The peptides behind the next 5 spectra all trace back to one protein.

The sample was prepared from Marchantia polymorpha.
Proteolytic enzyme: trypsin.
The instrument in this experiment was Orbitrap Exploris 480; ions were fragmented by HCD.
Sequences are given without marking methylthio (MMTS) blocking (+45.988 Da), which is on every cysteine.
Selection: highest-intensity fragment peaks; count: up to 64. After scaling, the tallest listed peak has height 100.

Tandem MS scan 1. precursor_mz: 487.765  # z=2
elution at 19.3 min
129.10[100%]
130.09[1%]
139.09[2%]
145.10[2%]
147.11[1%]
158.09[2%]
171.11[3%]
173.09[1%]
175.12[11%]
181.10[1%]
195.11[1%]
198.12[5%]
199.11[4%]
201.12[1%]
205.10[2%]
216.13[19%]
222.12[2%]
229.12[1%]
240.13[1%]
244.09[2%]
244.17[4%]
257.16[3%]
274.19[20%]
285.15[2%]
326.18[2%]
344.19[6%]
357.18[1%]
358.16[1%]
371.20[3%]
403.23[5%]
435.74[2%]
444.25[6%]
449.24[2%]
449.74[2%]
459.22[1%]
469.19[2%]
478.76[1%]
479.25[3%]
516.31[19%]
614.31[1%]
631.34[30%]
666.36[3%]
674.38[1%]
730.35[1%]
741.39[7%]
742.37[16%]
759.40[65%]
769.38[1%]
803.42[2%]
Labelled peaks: 175.12 = y1, 274.19 = y2, 403.23 = y3, 516.31 = y4, 631.34 = y5, 759.40 = y6, 444.25 = y7^2, 216.13 = b2, 344.19 = b3, 459.22 = b4, 158.09 = y1-NH3, 257.16 = y2-NH3, 614.31 = y5-NH3, 741.39 = y6-H2O, 742.37 = y6-NH3, 371.20 = y6-H2O^2, 435.74 = y7-NH3^2, 198.12 = b2-H2O, 199.11 = b2-NH3, 326.18 = b3-H2O, 478.76 = parent-H2O^2, 479.25 = parent-NH3^2, 201.12 = int(DL-CO), 229.12 = int(DL), 244.09 = int(QD), 357.18 = int(QDL), 358.16 = int(DLE)
Best match: SKQDLEVR
Assignment confidence: almost certain, 99%
Alternative assignments: none in contention

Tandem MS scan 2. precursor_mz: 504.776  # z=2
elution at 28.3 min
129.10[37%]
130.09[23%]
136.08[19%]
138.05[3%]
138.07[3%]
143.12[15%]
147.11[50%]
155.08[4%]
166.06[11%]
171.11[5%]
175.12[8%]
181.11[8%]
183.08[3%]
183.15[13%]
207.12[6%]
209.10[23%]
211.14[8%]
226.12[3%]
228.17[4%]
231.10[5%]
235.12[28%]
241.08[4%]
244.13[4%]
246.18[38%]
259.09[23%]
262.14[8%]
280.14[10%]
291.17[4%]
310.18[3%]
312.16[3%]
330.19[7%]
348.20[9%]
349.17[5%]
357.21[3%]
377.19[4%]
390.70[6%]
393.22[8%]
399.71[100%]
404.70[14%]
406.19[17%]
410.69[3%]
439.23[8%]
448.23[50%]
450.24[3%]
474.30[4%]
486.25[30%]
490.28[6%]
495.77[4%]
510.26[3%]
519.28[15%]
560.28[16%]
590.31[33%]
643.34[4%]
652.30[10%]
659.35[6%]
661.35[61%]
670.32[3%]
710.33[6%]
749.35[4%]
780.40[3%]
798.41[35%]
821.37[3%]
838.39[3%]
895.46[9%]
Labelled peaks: 147.11 = y1, 262.14 = y2, 349.17 = y3, 406.19 = y4, 519.28 = y5, 590.31 = y6, 661.35 = y7, 798.41 = y8, 399.71 = y8^2, 895.46 = y9, 448.23 = y9^2, 211.14 = b2, 348.20 = b3, 490.28 = b5, 129.10 = y1-H2O, 130.09 = y1-NH3, 244.13 = y2-H2O, 643.34 = y7-H2O, 780.40 = y8-H2O, 390.70 = y8-H2O^2, 439.23 = y9-H2O^2, 330.19 = b3-H2O, 183.15 = a2, 495.77 = parent-H2O^2, 143.12 = int(IG-CO), 171.11 = int(IG), 181.11 = int(HA-CO), 207.12 = int(PH-CO), 209.10 = int(HA), 235.12 = int(PH), 280.14 = int(HAA), 377.19 = int(PHAA), 393.22 = int(HAAI)
Best match: LPHAAIGSDK
Assignment confidence: almost certain, 99%
Alternative assignments: none in contention

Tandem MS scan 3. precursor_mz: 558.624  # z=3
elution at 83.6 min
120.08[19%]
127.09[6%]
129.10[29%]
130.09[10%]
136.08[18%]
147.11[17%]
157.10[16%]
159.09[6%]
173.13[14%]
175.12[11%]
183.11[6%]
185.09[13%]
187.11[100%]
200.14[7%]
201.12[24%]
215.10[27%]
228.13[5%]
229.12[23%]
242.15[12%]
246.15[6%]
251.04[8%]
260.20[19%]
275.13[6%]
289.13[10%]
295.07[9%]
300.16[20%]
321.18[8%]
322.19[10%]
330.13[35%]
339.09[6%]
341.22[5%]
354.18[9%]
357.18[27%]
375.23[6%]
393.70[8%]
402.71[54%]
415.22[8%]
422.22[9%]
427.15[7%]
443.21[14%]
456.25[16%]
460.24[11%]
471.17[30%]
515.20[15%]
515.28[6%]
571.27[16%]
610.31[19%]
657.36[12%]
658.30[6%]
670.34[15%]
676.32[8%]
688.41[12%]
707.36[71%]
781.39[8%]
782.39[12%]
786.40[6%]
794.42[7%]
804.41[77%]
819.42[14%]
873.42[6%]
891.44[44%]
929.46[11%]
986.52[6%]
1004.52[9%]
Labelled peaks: 147.11 = y1, 321.18 = y3, 422.22 = y4, 610.31 = y6, 707.36 = y7, 354.18 = y7^2, 804.41 = y8, 402.71 = y8^2, 891.44 = y9, 1004.52 = y10, 215.10 = b2, 330.13 = b3, 443.21 = b4, 571.27 = b5, 670.34 = b6, 129.10 = y1-H2O, 130.09 = y1-NH3, 786.40 = y8-H2O, 393.70 = y8-H2O^2, 873.42 = y9-H2O, 986.52 = y10-H2O, 187.11 = a2, 415.22 = a4, 157.10 = int(SP-CO), 173.13 = int(LS-CO), 183.11 = int(LS-H2O), 185.09 = int(SP), 200.14 = int(QV-CO), 201.12 = int(LS), 228.13 = int(QV), 229.12 = int(DL), 242.15 = int(LQ), 341.22 = int(LQV), 357.18 = int(DLQ), 456.25 = int(VDLQ)
Best match: DVDLQVLSPPSTTSSK
Assignment confidence: almost certain, 99%
Alternative assignments: none in contention

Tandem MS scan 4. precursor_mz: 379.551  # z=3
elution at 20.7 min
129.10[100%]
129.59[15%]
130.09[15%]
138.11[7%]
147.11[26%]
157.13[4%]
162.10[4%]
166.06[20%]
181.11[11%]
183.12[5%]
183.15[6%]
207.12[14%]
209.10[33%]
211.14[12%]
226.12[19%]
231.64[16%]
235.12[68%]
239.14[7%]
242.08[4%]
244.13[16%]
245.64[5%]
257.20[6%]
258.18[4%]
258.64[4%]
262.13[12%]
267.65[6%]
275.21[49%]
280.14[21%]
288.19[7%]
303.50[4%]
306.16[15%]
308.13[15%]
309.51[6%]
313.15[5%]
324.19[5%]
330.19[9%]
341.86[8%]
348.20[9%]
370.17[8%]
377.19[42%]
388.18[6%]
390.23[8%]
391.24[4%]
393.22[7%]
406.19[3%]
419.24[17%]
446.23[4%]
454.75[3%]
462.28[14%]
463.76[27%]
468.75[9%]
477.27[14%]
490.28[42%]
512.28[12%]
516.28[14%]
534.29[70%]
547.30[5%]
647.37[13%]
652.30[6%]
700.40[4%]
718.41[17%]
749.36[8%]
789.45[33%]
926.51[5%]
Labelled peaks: 147.11 = y1, 275.21 = y2, 138.11 = y2^2, 390.23 = y3, 477.27 = y4, 239.14 = y4^2, 534.29 = y5, 267.65 = y5^2, 647.37 = y6, 324.19 = y6^2, 718.41 = y7, 789.45 = y8, 926.51 = y9, 463.76 = y9^2, 309.51 = y9^3, 512.28 = y10^2, 341.86 = y10^3, 211.14 = b2, 348.20 = b3, 419.24 = b4, 490.28 = b5, 245.64 = b5^2, 129.10 = y1-H2O, 130.09 = y1-NH3, 257.20 = y2-H2O, 258.18 = y2-NH3, 129.59 = y2-NH3^2, 516.28 = y5-H2O, 258.64 = y5-H2O^2, 700.40 = y7-H2O, 454.75 = y9-H2O^2, 330.19 = b3-H2O, 183.15 = a2, 391.24 = a4, 462.28 = a5, 181.11 = int(HA-CO), 207.12 = int(PH-CO), 209.10 = int(HA), 235.12 = int(PH), 244.13 = int(DK), 280.14 = int(HAA), 306.16 = int(PHA), 377.19 = int(PHAA), 388.18 = int(GSDK), 393.22 = int(HAAI), 547.30 = int(PHAAIG)
Best match: LPHAAIGSDKK
Assignment confidence: almost certain, 99%
Alternative assignments: none in contention

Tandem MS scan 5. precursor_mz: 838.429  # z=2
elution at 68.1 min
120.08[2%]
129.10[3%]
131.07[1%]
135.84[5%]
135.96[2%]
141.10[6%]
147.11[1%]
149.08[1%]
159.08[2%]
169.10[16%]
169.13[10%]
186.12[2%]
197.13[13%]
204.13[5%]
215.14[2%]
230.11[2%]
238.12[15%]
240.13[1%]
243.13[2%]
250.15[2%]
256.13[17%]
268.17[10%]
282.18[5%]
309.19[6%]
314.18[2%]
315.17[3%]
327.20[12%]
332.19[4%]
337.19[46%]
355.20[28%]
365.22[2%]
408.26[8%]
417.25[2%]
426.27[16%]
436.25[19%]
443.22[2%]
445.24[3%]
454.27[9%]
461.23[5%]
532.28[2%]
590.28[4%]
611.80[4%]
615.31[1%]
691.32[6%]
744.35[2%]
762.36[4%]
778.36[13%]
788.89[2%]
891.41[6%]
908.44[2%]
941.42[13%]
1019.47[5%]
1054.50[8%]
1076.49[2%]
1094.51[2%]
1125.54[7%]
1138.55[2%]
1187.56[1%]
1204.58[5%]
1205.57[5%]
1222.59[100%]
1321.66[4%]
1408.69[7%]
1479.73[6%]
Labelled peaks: 147.11 = y1, 204.13 = y2, 332.19 = y3, 461.23 = y4, 590.28 = y5, 691.32 = y6, 778.36 = y7, 941.42 = y8, 1054.50 = y9, 1125.54 = y10, 1222.59 = y11, 611.80 = y11^2, 1321.66 = y12, 1408.69 = y13, 1479.73 = y14, 788.89 = y15^2, 197.13 = b2, 268.17 = b3, 355.20 = b4, 454.27 = b5, 129.10 = y1-H2O, 186.12 = y2-H2O, 314.18 = y3-H2O, 315.17 = y3-NH3, 443.22 = y4-H2O, 1204.58 = y11-H2O, 1205.57 = y11-NH3, 250.15 = b3-H2O, 337.19 = b4-H2O, 436.25 = b5-H2O, 169.13 = a2, 327.20 = a4, 426.27 = a5, 141.10 = int(PA-CO), 159.08 = int(AS), 169.10 = int(PA), 238.12 = int(PAS-H2O), 256.13 = int(PAS), 282.18 = int(PAL), 445.24 = int(PALY), 532.28 = int(PALYS)
Best match: VPASVPALYSTEEQGK
Assignment confidence: almost certain, 99%
Alternative assignments: none in contention

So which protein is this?
Uncharacterized protein (AXG93_1823s1020, A0A176VWK6).